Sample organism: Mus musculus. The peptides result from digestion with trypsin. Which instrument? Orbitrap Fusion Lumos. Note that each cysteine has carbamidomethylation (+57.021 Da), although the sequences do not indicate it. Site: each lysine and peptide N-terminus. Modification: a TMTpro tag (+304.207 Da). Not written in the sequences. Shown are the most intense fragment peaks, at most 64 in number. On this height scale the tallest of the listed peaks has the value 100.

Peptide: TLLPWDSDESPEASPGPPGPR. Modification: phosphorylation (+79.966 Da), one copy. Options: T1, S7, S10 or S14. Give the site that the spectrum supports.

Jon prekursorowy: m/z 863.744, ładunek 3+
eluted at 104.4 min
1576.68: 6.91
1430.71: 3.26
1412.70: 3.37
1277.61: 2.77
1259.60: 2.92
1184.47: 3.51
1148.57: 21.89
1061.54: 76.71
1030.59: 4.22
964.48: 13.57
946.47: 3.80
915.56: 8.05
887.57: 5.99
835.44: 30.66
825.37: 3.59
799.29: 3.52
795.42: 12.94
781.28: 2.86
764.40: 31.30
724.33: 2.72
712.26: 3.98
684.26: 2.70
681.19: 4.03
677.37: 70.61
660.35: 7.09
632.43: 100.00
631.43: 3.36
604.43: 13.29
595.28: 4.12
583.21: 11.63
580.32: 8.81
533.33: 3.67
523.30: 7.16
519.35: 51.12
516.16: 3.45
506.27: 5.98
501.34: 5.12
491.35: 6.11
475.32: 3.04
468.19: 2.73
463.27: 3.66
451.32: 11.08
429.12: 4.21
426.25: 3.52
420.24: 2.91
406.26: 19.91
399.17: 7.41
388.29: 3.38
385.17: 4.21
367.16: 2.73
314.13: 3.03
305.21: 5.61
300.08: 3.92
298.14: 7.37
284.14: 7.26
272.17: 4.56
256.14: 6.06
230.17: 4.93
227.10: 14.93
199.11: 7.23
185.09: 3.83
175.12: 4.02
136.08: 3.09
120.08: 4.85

The modified site is S7, giving TLLPWDS[+79.9663]DESPEASPGPPGPR. Localization to S7 is in line with y12 at 1148.57 and y13 at 1277.61; localization to S10 is not. Take b1 at 406.26, b2 at 519.35 and b3 at 632.43: this evidence fits S7 and not T1. Putting the modification on S7 matches y8 at 764.40, y9 at 835.44 and y11 at 1061.54; putting it on S14 does not.

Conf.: confident
Peak annotations:
| m/z | ion |
|---|---|
| 175.12 | y1 |
| 272.17 | y2 |
| 426.25 | y4 |
| 523.30 | y5 |
| 580.32 | y6 |
| 677.37 | y7 |
| 764.40 | y8 |
| 835.44 | y9 |
| 964.48 | y10 |
| 1061.54 | y11 |
| 1148.57 | y12 |
| 1277.61 | y13 |
| 406.26 | b1 |
| 519.35 | b2 |
| 632.43 | b3 |
| 915.56 | b5 |
| 1030.59 | b6 |
| 506.27 | y5-17 |
| 660.35 | y7-17 |
| 946.47 | y10-18 |
| 1259.60 | y13-18 |
| 1576.68 | y16-98 |
| 501.34 | b2-18 |
| 1430.71 | b10-98 |
| 491.35 | a2 |
| 604.43 | a3 |
| 887.57 | a5 |
| 185.09 | internal SP |
| 199.11 | internal PE-28 |
| 227.10 | internal PE |
| 256.14 | internal PW-28 |
| 284.14 | internal PW |
| 298.14 | internal PEA |
| 314.13 | internal ESP |
| 385.17 | internal SPEA |
| 399.17 | internal PWD |
| 681.19 | internal PWDS[+79.9663]D |
| 305.21 | whole tag |